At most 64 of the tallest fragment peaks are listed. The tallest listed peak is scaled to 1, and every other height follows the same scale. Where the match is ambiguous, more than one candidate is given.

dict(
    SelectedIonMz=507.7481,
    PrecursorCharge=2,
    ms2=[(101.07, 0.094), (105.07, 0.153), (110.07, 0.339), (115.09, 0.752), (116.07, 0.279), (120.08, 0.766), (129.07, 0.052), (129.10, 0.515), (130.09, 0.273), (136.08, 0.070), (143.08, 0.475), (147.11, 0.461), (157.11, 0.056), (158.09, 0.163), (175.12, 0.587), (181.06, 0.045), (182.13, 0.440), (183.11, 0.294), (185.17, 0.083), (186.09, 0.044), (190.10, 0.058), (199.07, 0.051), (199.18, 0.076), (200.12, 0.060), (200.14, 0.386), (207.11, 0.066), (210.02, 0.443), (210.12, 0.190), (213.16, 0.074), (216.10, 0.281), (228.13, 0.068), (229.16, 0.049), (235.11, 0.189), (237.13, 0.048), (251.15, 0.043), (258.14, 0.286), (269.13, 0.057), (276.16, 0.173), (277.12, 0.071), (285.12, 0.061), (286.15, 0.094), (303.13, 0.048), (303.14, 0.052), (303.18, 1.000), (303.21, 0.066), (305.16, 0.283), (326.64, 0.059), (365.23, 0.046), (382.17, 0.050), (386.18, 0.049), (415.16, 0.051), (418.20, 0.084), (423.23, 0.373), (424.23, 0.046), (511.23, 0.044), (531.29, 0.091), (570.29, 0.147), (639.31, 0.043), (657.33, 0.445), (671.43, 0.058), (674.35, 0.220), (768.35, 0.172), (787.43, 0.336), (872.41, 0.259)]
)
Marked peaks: 147.11: y1, 276.16: y2, 423.23: y3, 570.29: y4, 657.33: y5, 872.41: y7, 143.08: b2, 129.10: y1-18, 130.09: y1-17, 258.14: y2-18, 639.31: y5-18, 768.35: y6-17, 115.09: a2, 285.12: internal SQS-18, 303.13: internal SQS, 382.17: internal SFF, 101.07: Q immonium, 120.08: F immonium
Rank 1: AASQSFFEK
Probability: 99%
Alternative assignments: none found
Chemical formula: C46H67N11O15; Calculated monoisotopic mass: 1013.4818 Da; Precursor mass error: -0.2 ppm; Explained intensity: 42%; Backbone bonds with an ion: 6 of 8; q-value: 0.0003; Protein match: Coatomer subunit alpha (NCU10066, Q7S028); Protein's organism: Neurospora crassa; Precursor neutral mass: 1013.482 Da; Order taken from the database: S3-Q4

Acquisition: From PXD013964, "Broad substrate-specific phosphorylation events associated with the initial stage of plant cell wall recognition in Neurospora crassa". Biological source: Neurospora crassa. Recorded for this sample: strain: FGSC 2489; genotype: wild type; medium: Vogel's salts, pre-grown on 2% sucrose; treatment: D-galacturonic acid + L-rhamnose; dose: 1 mM each; time: 2 minute. Cleavage enzyme: trypsin. The peptides were measured on Q Exactive.